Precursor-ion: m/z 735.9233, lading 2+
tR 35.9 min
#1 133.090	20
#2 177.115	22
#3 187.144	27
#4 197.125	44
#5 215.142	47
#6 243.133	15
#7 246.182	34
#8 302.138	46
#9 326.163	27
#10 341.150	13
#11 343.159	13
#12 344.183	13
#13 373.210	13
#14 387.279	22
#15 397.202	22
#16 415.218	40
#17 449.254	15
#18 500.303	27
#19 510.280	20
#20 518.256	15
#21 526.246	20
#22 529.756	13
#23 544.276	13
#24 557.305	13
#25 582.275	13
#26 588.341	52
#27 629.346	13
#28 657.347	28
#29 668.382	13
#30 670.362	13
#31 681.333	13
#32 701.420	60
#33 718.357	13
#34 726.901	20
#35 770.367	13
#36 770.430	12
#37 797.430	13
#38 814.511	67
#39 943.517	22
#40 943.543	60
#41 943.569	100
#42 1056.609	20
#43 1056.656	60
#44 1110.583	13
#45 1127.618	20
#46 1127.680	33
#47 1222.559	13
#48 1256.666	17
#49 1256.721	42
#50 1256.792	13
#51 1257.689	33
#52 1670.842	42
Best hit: ITEAIELLNEVVK
Conf.: near certain, 99%
PTMs: none | Formula: C66H115N15O22 | Calculated monoisotopic mass: 1469.8341 Da | Error: -1.4 ppm | Share of listed intensity explained: 46% | Species: Opisthorchis viverrini | Measured neutral mass: 1469.832 Da
Fragment assignments: [(187.144, "a2"), (197.125, "b2-H2O"), (215.142, "b2"), (243.133, "int. IE"), (246.182, "y2"), (302.138, "int. TEA"), (344.183, "b3"), (397.202, "b4-H2O"), (415.218, "b4"), (588.341, "y5"), (657.347, "b6"), (701.420, "y6"), (770.430, "b7"), (814.511, "y7"), (943.543, "y8"), (1127.680, "y10"), (1256.721, "y11")]

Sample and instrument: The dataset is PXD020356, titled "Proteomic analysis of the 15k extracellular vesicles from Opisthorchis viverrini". Organism(s): Opisthorchis viverrini. The study characterises the proteome of the larger extracellular vesicles (microvesicles pelleting at 15,000 g) released by the liver fluke Opisthorchis viverrini. Vesicles were split into surface-exposed peptides, luminal cargo and membrane-associated proteins, and each fraction was analysed by LC-MS/MS. Sample details: material: extracellular vesicles pelleting at 15,000 g (microvesicles); extract: EV cargo (luminal) proteins. Enzyme: trypsin. Tandem mass spectra were obtained on TripleTOF 6600.